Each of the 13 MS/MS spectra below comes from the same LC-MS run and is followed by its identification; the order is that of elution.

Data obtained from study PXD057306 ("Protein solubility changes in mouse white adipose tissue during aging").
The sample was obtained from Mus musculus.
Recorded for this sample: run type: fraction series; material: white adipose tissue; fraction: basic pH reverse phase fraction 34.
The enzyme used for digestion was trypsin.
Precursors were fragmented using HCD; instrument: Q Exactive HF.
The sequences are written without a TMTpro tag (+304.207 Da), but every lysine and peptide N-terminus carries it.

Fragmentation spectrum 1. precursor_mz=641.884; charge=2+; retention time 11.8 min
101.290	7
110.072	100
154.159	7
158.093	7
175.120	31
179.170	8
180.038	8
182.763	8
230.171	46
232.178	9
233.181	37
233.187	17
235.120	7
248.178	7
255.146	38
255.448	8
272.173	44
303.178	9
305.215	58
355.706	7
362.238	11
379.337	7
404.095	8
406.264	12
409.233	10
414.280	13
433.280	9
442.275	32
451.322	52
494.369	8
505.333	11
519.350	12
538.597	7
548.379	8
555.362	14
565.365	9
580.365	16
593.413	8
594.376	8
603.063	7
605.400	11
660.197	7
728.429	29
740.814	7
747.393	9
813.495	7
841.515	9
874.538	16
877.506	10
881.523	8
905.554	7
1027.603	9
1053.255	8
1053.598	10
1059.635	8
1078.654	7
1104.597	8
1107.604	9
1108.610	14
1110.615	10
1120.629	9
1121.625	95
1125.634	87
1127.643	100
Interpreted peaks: y1+ (175.120); y2+ (272.173); y3+ (409.233); y7+ (877.506); b1+ (406.264); b2+ (519.350); b5+ (874.538); y1-NH3+ (158.093); y2-NH3+ (255.146); y6-NH3+ (747.393); immonium H (110.072); intact tag (305.215)
Proposed peptides:
  TLLQNHPR | very high
PTMs: only the fixed ones
Protein match: Carnitine O-acetyltransferase (Crat, P47934)
Measured neutral mass: 1281.753 Da

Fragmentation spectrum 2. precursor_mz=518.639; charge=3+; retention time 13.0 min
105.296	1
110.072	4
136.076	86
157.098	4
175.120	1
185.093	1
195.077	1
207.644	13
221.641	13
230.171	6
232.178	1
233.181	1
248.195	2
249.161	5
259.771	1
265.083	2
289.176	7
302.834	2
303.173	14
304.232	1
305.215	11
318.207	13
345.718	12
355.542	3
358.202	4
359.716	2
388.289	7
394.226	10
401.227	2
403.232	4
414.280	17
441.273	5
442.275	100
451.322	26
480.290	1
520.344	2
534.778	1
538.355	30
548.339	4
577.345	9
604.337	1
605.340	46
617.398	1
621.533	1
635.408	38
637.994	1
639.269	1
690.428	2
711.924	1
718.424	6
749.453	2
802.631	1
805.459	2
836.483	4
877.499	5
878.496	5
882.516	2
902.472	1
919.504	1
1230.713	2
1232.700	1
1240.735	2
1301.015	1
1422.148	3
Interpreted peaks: y1+ (451.322); y2+ (538.355); y3+ (635.408); y3++ (318.207); y4+ (749.453); y5+ (836.483); b1+ (442.275); b1++ (221.641); b2+ (605.340); b2++ (303.173); b3+ (718.424); b3++ (359.716); b4+ (805.459); b4++ (403.232); b5+ (919.504); y2-H2O+ (520.344); y3-H2O+ (617.398); b4-H2O++ (394.226); b5-NH3+ (902.472); a1+ (414.280); a2+ (577.345); a3+ (690.428); PS-CO internal (157.098); PS internal (185.093); immonium H (110.072); immonium Y (136.076); intact tag (305.215)
Proposed peptides:
  HYISNPSK | very high
PTMs: only the fixed ones
Protein match: UDP-glucose:glycoprotein glucosyltransferase 1 (Uggt1, Q6P5E4)
Measured neutral mass: 1552.895 Da

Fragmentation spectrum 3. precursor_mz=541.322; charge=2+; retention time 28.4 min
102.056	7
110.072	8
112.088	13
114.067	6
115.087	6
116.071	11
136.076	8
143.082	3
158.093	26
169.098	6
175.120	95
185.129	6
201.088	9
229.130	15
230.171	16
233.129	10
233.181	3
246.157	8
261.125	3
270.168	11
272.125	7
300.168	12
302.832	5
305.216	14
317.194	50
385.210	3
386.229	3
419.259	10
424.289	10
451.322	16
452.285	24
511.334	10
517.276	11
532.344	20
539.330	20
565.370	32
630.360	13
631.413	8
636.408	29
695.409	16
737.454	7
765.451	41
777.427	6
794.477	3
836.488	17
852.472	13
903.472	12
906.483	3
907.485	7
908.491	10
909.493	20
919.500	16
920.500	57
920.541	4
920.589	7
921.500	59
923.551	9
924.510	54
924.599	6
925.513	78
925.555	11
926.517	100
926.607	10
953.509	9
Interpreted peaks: y1+ (175.120); y2+ (246.157); y3+ (317.194); y5+ (517.276); y6+ (630.360); b1+ (452.285); b2+ (565.370); b3+ (636.408); b4+ (765.451); b5+ (836.488); y1-NH3+ (158.093); y2-NH3+ (229.130); y3-NH3+ (300.168); a1+ (424.289); a4+ (737.454); AEA internal (272.125); LAEA internal (385.210); immonium E (102.056); immonium R-NH3 (112.088); intact tag (305.216)
Proposed peptides:
  FLAEAAR | very high
PTMs: only the fixed ones
Protein match: E3 ubiquitin-protein ligase HECTD3 (Hectd3, Q3U487)
Measured neutral mass: 1080.629 Da

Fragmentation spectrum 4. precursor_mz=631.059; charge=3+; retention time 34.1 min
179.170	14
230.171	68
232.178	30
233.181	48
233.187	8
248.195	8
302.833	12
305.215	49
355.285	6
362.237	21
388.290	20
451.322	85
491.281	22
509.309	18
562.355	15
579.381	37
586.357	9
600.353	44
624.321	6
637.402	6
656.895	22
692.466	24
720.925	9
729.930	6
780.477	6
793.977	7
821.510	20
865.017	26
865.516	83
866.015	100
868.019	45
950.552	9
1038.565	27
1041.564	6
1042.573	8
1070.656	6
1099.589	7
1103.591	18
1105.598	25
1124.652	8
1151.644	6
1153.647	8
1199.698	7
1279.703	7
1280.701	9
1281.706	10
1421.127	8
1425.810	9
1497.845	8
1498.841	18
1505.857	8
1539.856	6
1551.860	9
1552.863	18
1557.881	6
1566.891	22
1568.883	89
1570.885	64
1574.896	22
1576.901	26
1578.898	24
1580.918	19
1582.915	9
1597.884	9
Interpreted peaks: y1+ (451.322); y2+ (579.381); y3+ (692.466); y4+ (821.510); y5+ (950.552); b1+ (362.237); b2+ (509.309); b4+ (1070.656); b5+ (1199.698); b5++ (600.353); b6++ (656.895); b7++ (720.925); y2-NH3+ (562.355); intact tag (305.215)
Proposed peptides:
  GFKEEIQK | very high
PTMs: only the fixed ones
Protein match: Bcl-2-associated transcription factor 1 (Bclaf1, Q8K019)
Measured neutral mass: 1890.155 Da

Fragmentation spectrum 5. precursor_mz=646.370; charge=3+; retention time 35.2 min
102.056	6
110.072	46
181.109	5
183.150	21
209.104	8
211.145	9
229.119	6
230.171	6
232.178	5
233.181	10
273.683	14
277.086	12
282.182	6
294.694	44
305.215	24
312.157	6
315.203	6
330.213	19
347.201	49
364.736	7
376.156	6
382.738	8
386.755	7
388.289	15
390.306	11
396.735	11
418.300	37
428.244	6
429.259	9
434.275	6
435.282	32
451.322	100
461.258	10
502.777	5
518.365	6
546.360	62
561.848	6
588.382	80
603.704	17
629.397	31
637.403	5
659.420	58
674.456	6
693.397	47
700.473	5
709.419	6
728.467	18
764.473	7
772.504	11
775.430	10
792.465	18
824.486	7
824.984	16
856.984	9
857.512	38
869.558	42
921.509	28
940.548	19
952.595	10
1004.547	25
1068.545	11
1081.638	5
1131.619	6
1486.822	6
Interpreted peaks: y1+ (451.322); y2+ (588.382); y2++ (294.694); y3+ (659.420); y3++ (330.213); y4+ (772.504); y4++ (386.755); y5+ (869.558); y5++ (435.282); b1+ (418.300); b2+ (546.360); b3+ (693.397); b4+ (792.465); b5+ (921.509); b6+ (1068.545); y6-CH4SO+ (952.595); y7-CH4SO+ (1081.638); b3-CH4SO+ (629.397); b4-CH4SO+ (728.467); b5-CH4SO+ (857.512); b6-CH4SO+ (1004.547); a1+ (390.306); a2+ (518.365); a4+ (764.473); AH-CO internal (181.109); PL-CO internal (183.150); AH internal (209.104); PL internal (211.145); VE internal (229.119); EM(ox) internal (277.086); PLA internal (282.182); M(ox)VE internal (376.156); immonium E (102.056); immonium H (110.072); intact tag (305.215)
Proposed peptides:
  LQM(ox)VEM(ox)PLAHK | very high
PTMs: oxidation on M3 and oxidation on M6
Protein match: Serpin H1 (Serpinh1, P19324)
Measured neutral mass: 1936.088 Da

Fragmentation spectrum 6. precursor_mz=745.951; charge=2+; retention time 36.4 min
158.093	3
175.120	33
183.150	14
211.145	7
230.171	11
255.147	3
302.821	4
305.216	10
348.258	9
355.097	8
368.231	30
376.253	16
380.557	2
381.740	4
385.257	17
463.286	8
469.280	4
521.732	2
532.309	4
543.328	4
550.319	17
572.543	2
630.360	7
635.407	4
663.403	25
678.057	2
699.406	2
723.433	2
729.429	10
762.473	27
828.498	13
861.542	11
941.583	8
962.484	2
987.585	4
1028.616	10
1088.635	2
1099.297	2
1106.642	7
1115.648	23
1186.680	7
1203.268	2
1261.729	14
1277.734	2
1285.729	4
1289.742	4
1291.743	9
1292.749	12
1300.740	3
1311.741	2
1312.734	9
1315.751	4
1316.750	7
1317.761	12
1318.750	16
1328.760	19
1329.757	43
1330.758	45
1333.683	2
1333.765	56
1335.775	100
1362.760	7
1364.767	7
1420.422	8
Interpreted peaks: y1+ (175.120); y3+ (385.257); y5+ (543.328); y6+ (630.360); y7+ (729.429); y8+ (828.498); y9+ (941.583); y10+ (1028.616); y11+ (1115.648); b1+ (376.253); b2+ (463.286); b3+ (550.319); b4+ (663.403); b5+ (762.473); b6+ (861.542); b9+ (1106.642); y1-NH3+ (158.093); y3-NH3+ (368.231); y4-NH3+ (469.280); b3-H2O+ (532.309); b8-H2O+ (987.585); b9-H2O+ (1088.635); a1+ (348.258); a4+ (635.407); intact tag (305.216)
Proposed peptides:
  ASSIVVSGTPIR | very high
PTMs: only the fixed ones
Protein match: Fumarylacetoacetase (Fah, P35505)
Measured neutral mass: 1489.887 Da

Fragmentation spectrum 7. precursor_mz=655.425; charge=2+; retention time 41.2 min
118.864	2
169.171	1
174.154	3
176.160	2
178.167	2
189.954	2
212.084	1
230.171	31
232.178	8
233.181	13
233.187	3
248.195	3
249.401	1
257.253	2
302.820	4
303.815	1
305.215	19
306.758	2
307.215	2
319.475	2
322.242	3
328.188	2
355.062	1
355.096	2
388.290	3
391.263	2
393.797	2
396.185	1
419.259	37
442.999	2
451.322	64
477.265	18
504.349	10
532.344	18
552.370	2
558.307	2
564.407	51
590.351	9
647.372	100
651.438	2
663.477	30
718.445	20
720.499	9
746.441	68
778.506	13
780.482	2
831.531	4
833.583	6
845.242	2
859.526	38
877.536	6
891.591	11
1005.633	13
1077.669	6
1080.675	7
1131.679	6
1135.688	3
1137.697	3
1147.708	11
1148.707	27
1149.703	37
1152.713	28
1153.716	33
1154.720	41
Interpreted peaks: y1+ (451.322); y2+ (564.407); y3+ (663.477); y4+ (720.499); y5+ (833.583); b2+ (477.265); b3+ (590.351); b4+ (647.372); b5+ (746.441); b6+ (859.526); a5+ (718.445); a6+ (831.531); intact tag (305.215)
Proposed peptides:
  GDLGVLK | high
PTMs: only the fixed ones
Measured neutral mass: 1308.835 Da

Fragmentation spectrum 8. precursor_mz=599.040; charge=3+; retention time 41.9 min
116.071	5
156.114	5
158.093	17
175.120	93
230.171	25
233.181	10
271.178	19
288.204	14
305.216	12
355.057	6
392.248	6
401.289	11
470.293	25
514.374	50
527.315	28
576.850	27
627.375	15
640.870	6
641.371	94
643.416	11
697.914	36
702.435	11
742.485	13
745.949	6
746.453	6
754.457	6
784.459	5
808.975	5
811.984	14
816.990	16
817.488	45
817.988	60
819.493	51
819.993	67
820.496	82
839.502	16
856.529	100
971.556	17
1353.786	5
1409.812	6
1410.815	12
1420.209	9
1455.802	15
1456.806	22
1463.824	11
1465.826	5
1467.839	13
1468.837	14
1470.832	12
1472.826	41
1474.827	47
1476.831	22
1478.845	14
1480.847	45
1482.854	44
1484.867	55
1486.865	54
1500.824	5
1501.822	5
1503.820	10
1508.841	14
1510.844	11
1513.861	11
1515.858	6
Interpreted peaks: y1+ (175.120); y2+ (288.204); y3+ (401.289); y4+ (514.374); y5+ (643.416); y6+ (742.485); y7+ (856.529); y8+ (971.556); y9++ (702.435); b1+ (392.248); b3++ (470.293); b4++ (527.315); b5++ (576.850); b6++ (641.371); b7++ (697.914); b8++ (754.457); y1-NH3+ (158.093); y2-NH3+ (271.178); y7-NH3+ (839.502); b8-NH3++ (745.949); intact tag (305.216); b8-NH3++ iso1 (746.453)
Proposed peptides:
  SKDNVELILR | very high
PTMs: only the fixed ones
Protein match: ARF GTPase-activating protein GIT2 (Git2, Q9JLQ2)
Measured neutral mass: 1794.098 Da

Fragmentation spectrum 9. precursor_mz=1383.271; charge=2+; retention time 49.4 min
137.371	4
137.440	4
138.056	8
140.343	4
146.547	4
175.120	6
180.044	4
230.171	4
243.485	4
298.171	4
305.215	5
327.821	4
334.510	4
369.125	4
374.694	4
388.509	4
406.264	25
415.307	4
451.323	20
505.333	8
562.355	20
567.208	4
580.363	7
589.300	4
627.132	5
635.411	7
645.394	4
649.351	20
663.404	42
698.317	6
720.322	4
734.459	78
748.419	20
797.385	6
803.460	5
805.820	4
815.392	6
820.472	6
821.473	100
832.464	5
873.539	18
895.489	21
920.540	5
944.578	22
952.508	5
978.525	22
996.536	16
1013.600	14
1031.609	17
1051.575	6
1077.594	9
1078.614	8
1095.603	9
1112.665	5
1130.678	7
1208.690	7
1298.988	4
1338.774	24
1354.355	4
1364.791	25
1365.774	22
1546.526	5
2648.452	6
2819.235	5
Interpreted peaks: y1+ (451.323); y2+ (580.363); y5+ (821.473); y6+ (920.540); y8+ (1078.614); b1+ (406.264); b2+ (505.333); b3+ (562.355); b4+ (663.404); b6+ (873.539); b7+ (944.578); b8+ (1031.609); b9+ (1130.678); y5-H2O+ (803.460); b4-H2O+ (645.394); b8-H2O+ (1013.600); b9-H2O+ (1112.665); a4+ (635.411); intact tag (305.215)
Proposed peptides:
  TVGTPIASVPGSTNTGTVPGSEK | very high
PTMs: only the fixed ones
Protein match: 26S proteasome non-ATPase regulatory subunit 1 (Psmd1, Q3TXS7)
Measured neutral mass: 2764.527 Da

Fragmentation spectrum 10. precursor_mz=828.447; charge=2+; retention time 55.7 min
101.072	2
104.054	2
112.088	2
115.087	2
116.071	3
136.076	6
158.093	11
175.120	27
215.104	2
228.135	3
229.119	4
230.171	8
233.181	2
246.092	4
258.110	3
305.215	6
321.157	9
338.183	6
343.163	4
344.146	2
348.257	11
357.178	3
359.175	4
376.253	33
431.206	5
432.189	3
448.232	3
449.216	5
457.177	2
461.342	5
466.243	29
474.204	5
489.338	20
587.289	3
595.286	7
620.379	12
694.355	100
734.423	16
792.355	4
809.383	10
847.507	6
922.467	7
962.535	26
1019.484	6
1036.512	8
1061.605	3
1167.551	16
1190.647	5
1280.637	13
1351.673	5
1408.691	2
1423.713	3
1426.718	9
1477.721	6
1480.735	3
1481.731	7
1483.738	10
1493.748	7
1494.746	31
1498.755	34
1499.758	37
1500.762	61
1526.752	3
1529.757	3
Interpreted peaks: y1+ (175.120); y2+ (338.183); y3+ (466.243); y4+ (595.286); y5+ (694.355); y6+ (809.383); y7+ (922.467); y8+ (1036.512); y9+ (1167.551); y10+ (1280.637); b1+ (376.253); b2+ (489.338); b3+ (620.379); b4+ (734.423); b5+ (847.507); b6+ (962.535); b7+ (1061.605); b8+ (1190.647); y1-NH3+ (158.093); y2-NH3+ (321.157); y3-H2O+ (448.232); y3-NH3+ (449.216); y6-NH3+ (792.355); y8-NH3+ (1019.484); a1+ (348.257); a2+ (461.342); DV internal (215.104); NL internal (228.135); LD internal (229.119); MN internal (246.092); EQ internal (258.110); NLD internal (343.163); DVE internal (344.146); VEQ internal (357.178); IMN internal (359.175); MNLD internal (474.204); immonium Q (101.072); immonium M (104.054); immonium R-NH3 (112.088); immonium Y (136.076); intact tag (305.215)
Proposed peptides:
  AIMNLDVEQYR | very high
PTMs: only the fixed ones
Protein match: Glycerol-3-phosphate dehydrogenase, mitochondrial (Gpd2, Q64521)
Measured neutral mass: 1654.879 Da

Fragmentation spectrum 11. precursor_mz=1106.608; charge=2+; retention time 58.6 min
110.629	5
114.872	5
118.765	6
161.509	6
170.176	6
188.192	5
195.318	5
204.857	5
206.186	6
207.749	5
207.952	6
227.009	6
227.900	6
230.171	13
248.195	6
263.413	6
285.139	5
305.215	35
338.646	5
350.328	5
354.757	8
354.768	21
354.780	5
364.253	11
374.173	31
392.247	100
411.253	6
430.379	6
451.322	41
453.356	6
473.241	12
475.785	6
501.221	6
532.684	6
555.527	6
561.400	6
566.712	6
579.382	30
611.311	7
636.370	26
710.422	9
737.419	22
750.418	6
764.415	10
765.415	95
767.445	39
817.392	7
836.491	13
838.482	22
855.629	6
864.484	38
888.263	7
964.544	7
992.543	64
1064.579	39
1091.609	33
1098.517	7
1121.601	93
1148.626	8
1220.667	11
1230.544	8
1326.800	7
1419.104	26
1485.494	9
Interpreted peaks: y1+ (451.322); y2+ (579.382); y3+ (710.422); y4+ (767.445); y5+ (838.482); y7+ (1064.579); y8+ (1121.601); y9+ (1220.667); b1+ (392.247); b3+ (636.370); b4+ (765.415); b5+ (864.484); b6+ (992.543); b7+ (1091.609); b8+ (1148.626); y4-NH3+ (750.418); a1+ (364.253); a4+ (737.419); a5+ (836.491); a6+ (964.544); PFE internal (374.173); PFEV internal (473.241); intact tag (305.215)
Proposed peptides:
  SPFEVQVGPEAGMQK | very high
PTMs: only the fixed ones
Protein match: Filamin-B (Flnb, Q80X90)
Measured neutral mass: 2211.201 Da

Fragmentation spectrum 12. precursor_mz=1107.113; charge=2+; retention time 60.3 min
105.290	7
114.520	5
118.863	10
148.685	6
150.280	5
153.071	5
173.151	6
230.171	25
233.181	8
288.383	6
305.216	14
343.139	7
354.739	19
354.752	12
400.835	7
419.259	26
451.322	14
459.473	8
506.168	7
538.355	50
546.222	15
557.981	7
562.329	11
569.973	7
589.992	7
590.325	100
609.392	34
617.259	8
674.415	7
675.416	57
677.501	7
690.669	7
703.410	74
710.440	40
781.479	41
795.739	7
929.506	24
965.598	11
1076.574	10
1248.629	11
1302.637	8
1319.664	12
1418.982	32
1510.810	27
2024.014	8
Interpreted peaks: y1+ (451.322); y2+ (538.355); y3+ (609.392); y4+ (710.440); y5+ (781.479); y7+ (965.598); y12+ (1510.810); b1+ (419.259); b3+ (590.325); b4+ (703.410); b6+ (929.506); b7+ (1076.574); b9+ (1248.629); b10+ (1319.664); b10-NH3+ (1302.637); a3+ (562.329); a4+ (675.416); PEFGD internal (546.222); PEFGDA internal (617.259); intact tag (305.216)
Proposed peptides:
  NGNLPEFGDAIATASK | very high
PTMs: only the fixed ones
Protein match: Talin-1 (Tln1, P26039)
Measured neutral mass: 2212.211 Da

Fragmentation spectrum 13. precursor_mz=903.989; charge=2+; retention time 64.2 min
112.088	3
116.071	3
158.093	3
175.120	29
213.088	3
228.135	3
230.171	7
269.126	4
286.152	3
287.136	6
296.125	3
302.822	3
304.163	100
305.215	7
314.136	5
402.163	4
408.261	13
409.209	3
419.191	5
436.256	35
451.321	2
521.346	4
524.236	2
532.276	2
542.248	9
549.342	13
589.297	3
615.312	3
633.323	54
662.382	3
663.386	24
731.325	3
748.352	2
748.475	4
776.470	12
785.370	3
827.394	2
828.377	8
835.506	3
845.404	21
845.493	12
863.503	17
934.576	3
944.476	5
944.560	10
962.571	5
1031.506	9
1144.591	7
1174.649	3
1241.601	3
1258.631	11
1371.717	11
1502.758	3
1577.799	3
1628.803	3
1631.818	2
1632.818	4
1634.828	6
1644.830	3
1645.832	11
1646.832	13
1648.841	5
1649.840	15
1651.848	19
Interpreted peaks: y1+ (175.120); y2+ (304.163); y3+ (419.191); y4+ (532.276); y5+ (633.323); y6+ (748.352); y7+ (845.404); y8+ (944.476); y9+ (1031.506); y10+ (1144.591); y11+ (1258.631); y12+ (1371.717); b1+ (436.256); b2+ (549.342); b3+ (663.386); b4+ (776.470); b5+ (863.503); b6+ (962.571); b8+ (1174.649); y1-NH3+ (158.093); y2-H2O+ (286.152); y2-NH3+ (287.136); y3-NH3+ (402.163); y5-H2O+ (615.312); y6-NH3+ (731.325); y7-H2O+ (827.394); y7-NH3+ (828.377); y11-NH3+ (1241.601); b5-H2O+ (845.493); b6-H2O+ (944.560); a1+ (408.261); a2+ (521.346); a4+ (748.475); a5+ (835.506); a6+ (934.576); PD internal (213.088); IN internal (228.135); PDT-H2O internal (296.125); PDT internal (314.136); PDTID internal (542.248); immonium R-NH3 (112.088); intact tag (305.215)
Proposed peptides:
  MINLSVPDTIDER | very high
PTMs: only the fixed ones
Measured neutral mass: 1805.963 Da